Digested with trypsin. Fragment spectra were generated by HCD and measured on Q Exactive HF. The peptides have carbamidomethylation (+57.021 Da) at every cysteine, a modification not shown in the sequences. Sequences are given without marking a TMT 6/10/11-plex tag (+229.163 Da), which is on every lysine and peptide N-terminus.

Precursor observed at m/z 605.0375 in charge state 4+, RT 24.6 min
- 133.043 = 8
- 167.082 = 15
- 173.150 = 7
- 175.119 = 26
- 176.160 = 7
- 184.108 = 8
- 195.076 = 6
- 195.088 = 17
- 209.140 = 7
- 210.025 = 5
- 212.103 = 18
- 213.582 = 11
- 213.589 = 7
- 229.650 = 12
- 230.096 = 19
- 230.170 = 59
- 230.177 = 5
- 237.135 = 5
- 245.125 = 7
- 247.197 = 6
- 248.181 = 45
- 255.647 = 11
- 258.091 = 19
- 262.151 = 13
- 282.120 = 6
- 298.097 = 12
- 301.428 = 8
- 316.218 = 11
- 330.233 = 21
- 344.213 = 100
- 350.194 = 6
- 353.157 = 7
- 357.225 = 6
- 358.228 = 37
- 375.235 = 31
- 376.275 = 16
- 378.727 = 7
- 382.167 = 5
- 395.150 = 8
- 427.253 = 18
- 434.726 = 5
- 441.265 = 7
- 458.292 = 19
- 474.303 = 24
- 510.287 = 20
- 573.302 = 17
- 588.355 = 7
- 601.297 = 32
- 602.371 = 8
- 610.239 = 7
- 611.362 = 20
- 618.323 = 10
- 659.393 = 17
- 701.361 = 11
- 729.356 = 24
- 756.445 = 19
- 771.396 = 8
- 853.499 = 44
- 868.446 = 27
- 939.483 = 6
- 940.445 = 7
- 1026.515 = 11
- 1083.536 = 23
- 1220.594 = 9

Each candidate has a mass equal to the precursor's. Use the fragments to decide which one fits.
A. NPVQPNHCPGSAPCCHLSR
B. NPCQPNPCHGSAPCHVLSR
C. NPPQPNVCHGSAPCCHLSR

Answer: B
Count the b and y ions that match: 6 for A, 17 for B and 6 for C.

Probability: 0.99
Ions assigned:
- y1+, 175.119
- y2+, 262.151
- y3+, 375.235
- y4+, 474.303
- y5+, 611.362
- y6+, 771.396
- y7+, 868.446
- y7++, 434.726
- y8+, 939.483
- y9+, 1026.515
- y10+, 1083.536
- y11+, 1220.594
- b1+, 344.213
- b2+, 441.265
- b3+, 601.297
- b4+, 729.356
- b6+, 940.445
- y2-NH3+, 245.125
- y3-H2O+, 357.225
- a1+, 316.218
- a3+, 573.302
- a4+, 701.361
- int. PN-CO, 184.108
- int. HG, 195.088
- int. HV-CO, 209.140
- int. PN, 212.103
- int. PC-CO, 230.096
- int. HV, 237.135
- int. PC, 258.091
- int. HGS, 282.120
- int. CH, 298.097
- int. HGSA, 353.157
- int. PCH, 395.150
- int. PCHGSA, 610.239
- imm(C(cam)), 133.043
- tag ion, 230.170